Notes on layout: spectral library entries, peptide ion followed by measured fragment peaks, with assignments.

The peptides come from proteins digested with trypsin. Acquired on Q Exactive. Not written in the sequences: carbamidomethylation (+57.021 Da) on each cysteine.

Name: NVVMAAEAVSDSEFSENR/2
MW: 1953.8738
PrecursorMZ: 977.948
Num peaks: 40
102.056 6 imm. E
104.053 5 imm. M
127.087 6
129.103 7
132.792 5
147.113 7
169.097 6
173.522 7
175.119 28 y1
186.124 75 a2
214.119 100 b2
217.082 6 internal SE
232.076 10
240.134 6
251.137 6
273.430 5
289.162 27 y2
302.151 11 internal VMA
306.159 11
313.187 54 b3
401.171 5 y3-NH3
443.088 10
642.316 8
652.302 9 y5
724.704 7
781.338 7 y6
840.333 8
868.373 44 y7
900.369 15
983.355 8
1070.422 48 y9
1169.490 35 y10
1240.541 15 y11
1319.664 9
1369.582 23 y12
1440.621 12 y13
1511.668 11 y14
1512.641 9
1544.990 9
1895.766 35
Certainty: 0.99

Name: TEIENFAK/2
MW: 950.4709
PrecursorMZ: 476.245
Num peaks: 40
101.071 14
102.056 28 imm. E
110.072 10
120.082 96 imm. F
129.103 42 y1-H2O
130.086 21 y1-NH3
136.076 12
140.071 43
147.113 34 y1
159.077 11
168.066 19
173.129 17
175.119 8
183.113 19
185.092 17
197.129 14
201.123 11 y2-NH3
203.103 100 a2
215.139 10 internal EI-CO
216.099 21 internal EN-CO
218.151 21 y2
225.098 18
226.082 5 internal EN-H2O
231.098 34 b2
233.166 27
234.123 10 internal NF-CO
234.145 8
243.134 16 internal EI
244.093 13 internal EN
262.119 8 internal NF
333.156 7 internal NFA
357.178 24 internal IEN
362.204 10
365.221 14 y3
373.152 5 internal ENF-H2O
391.161 6 internal ENF
479.264 14 y4
608.306 21 y5
690.379 16
721.395 27 y6
Certainty: 0.99

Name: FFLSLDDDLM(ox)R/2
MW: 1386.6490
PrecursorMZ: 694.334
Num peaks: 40
120.081 100 imm. F
129.103 7
130.087 2
136.076 7
147.112 4
173.128 5 internal LS-CO
175.119 7 y1
201.123 6 internal LS
205.101 1
219.080 1
233.163 2
244.166 4
267.150 41 a2
283.144 3
295.144 13 b2
311.138 1
315.176 2
371.239 7 y3-CH4SO
435.234 1 y3
443.794 2
444.400 1
486.268 2 y4-CH4SO
601.293 7 y5-CH4SO
665.295 3 y5
716.318 6 y6-CH4SO
780.313 3 y6
785.421 1
829.407 4 y7-CH4SO
916.436 26 y8-CH4SO
921.215 1
980.431 7 y8
1029.524 21 y9-CH4SO
1050.172 1
1068.222 1
1093.151 1
1093.529 1 y9
1176.583 1 y10-CH4SO
1259.582 1
1306.901 2
1341.109 2
Certainty: 0.99